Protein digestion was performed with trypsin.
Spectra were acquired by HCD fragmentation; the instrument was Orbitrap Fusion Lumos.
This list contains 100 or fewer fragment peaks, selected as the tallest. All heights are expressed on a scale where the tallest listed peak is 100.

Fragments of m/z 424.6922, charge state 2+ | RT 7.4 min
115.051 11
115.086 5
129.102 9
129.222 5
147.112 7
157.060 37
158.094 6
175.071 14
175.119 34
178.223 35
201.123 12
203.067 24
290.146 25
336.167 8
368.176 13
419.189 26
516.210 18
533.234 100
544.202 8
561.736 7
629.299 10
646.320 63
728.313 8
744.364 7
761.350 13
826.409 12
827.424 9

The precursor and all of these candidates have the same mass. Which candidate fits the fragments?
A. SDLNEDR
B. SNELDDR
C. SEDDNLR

Best fit: A

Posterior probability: 0.99
Fragment ions: 158.09 (y1-NH3), 175.07 (a2), 175.12 (y1), 203.07 (b2), 290.15 (y2), 419.19 (y3), 516.21 (y4-NH3), 533.23 (y4), 629.30 (y5-NH3), 646.32 (y5), 761.35 (y6)